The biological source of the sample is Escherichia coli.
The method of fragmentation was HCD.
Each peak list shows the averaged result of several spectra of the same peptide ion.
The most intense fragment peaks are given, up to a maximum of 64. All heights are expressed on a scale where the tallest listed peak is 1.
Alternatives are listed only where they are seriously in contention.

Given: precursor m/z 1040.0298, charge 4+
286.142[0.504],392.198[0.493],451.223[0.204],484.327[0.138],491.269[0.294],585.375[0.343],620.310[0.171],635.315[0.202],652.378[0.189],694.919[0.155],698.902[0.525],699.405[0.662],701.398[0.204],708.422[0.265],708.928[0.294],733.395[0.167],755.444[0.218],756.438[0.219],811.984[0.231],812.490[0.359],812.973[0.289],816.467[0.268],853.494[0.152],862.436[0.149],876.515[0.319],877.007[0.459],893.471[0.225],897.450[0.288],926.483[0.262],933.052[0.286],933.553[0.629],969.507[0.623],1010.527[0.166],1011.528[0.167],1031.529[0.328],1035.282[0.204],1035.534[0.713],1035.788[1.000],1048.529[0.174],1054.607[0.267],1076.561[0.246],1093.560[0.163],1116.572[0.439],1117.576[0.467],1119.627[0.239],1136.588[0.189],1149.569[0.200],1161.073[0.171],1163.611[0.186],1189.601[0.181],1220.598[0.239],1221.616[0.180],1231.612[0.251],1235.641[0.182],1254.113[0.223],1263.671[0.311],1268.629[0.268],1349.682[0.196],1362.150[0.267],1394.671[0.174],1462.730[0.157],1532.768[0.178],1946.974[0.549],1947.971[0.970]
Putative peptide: QPLEVVRDKLAAITDWTAEN[+0.9840]VHHAIQATADELEVGMGK, high, 85%
Modified residues: deamidation on N20
Formula: C181H290N50O60S
Calculated monoisotopic mass: 4156.0899 Da
Source protein: Glutamate--tRNA ligase (gltX, P04805)
Order taken from the database: Q1-K9, L10-H23, A24-Q26, A29-D30, G35-K38
Peak labels: 286.142 -> internal EVG; 392.198 -> y_4; 451.223 -> b_4-NH3; 491.269 -> y_5; 620.310 -> y_6; 652.378 -> b_12-NH3^2; 708.422 -> b_13-H2O^2; 708.928 -> b_13-NH3^2; 733.395 -> y_7; 816.467 -> b_15-H2O^2; 862.436 -> y_8; 1031.529 -> y_29^3; 1035.534 -> prec-H2O^4; 1035.788 -> prec-NH3^4; 1048.529 -> y_10; 1117.576 -> b_20-H2O^2; 1149.569 -> y_11; 1220.598 -> y_12; 1221.616 -> y_12 isotope; 1235.641 -> b_22-H2O^2; 1532.768 -> y_15